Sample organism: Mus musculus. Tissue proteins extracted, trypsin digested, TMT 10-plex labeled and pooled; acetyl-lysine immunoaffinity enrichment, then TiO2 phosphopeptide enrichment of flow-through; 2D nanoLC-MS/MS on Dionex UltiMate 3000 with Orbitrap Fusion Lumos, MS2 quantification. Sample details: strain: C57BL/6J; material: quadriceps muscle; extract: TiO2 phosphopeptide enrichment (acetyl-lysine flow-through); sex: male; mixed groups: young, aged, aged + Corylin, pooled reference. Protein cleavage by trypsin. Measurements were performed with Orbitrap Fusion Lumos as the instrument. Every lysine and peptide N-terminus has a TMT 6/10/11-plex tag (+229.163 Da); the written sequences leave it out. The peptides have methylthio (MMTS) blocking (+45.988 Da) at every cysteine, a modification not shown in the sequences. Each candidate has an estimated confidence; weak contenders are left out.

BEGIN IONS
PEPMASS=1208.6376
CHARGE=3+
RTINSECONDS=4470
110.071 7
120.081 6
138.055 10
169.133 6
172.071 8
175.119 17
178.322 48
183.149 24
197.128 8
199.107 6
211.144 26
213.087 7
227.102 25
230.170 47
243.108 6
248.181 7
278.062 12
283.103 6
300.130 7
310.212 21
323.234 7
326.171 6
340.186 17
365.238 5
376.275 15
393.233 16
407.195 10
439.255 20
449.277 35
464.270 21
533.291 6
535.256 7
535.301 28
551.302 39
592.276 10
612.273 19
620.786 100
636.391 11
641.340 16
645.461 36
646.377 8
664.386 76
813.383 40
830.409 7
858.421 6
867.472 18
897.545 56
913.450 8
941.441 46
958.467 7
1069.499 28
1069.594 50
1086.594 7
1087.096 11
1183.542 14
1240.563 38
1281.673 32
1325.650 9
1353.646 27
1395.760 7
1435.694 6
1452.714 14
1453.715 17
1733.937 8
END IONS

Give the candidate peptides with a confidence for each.
YASICQQNGIVPIVEPEILPDGDHDLKR
Probability correct: 0.99
Runners-up: nothing close

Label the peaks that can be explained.
175.119 y1 +R, 645.461 y3 +LK, 323.234 y3 2+, 897.545 y5 +HD, 449.277 y5 2+, 1069.594 y7 +GD, 535.301 y7 2+, 1281.673 y9 +PD, 641.340 y9 2+, 1733.937 y13, 867.472 y13 2+, 1086.594 y17 2+, 393.233 b1 +Y, 464.270 b2 +A, 551.302 b3 +S, 664.386 b4 +I, 813.383 b5 +C, 941.441 b6 +Q, 1069.499 b7 +Q, 1183.542 b8 +N, 1240.563 b9 +G, 1353.646 b10 +I, 1452.714 b11 +V, 533.291 b3-H2O, 646.377 b4-H2O, 1435.694 b11-NH3, 365.238 a1, 636.391 a4, 913.450 a6, 1325.650 a10, 169.133 int VP-CO, 172.071 int NG, 183.149 int PI-CO, 197.128 int VP, 199.107 int EP-CO, 211.144 int PI, 213.087 int PD, 227.102 int EP, 243.108 int QN, 278.062 int CQ, 300.130 int QNG, 310.212 int IVP, 326.171 int VEP, 340.186 int PEI, 439.255 int PIVE, 110.071 immonium H, 230.170 tag ion, 1087.096 y17 2+ 13C, 1453.715 b11 13C

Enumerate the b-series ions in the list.
b1, b2, b3, b4, b5, b6, b7, b8, b9, b10 and b11.

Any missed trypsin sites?
Yes; the enzyme missed 1, after K27.

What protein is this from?
Fructose-bisphosphate aldolase C (Aldoc, P05063), residues 174 to 201 (shared; other genes: 1).